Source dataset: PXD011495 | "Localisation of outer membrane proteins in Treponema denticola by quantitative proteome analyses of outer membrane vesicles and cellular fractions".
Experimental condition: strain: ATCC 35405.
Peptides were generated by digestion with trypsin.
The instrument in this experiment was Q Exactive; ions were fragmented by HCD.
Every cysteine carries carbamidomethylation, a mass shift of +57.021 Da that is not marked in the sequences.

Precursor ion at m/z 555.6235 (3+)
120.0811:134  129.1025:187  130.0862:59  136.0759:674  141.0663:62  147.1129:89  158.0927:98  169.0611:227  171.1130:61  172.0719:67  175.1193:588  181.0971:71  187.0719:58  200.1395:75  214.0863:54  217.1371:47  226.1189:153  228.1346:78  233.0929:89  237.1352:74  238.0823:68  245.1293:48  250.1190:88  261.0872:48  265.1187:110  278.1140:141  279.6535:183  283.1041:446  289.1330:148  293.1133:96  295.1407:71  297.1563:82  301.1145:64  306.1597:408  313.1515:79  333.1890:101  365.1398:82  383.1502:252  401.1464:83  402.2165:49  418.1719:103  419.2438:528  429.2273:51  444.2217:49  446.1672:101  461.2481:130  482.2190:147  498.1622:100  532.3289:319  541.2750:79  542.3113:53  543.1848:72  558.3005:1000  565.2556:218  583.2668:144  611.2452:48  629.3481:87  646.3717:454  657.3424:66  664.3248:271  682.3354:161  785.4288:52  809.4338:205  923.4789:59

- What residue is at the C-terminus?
  It is arginine (R).

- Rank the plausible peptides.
  NMHVTVPTNIPQASR (firm, 99%)

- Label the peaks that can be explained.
  158.0927: y1-NH3
175.1193: y1
279.6535: y5++
295.1407: internal PTN-H2O
297.1563: internal PQA
313.1515: internal PTN
333.1890: y3
365.1398: b3-H2O
383.1502: b3
444.2217: y4-NH3
461.2481: y4
482.2190: b4
541.2750: y5-NH3
558.3005: y5
565.2556: b5-H2O
583.2668: b5
664.3248: b6-H2O
682.3354: b6
785.4288: y7
Likely co-fragmented peptide: EGNYNIIMR (2+, m/z 555.28): b2 187.0719, b3 301.1145, y2 306.1597, y3 419.2438, y4 532.3289, y5 646.3717, y6 809.4338, y7 923.4789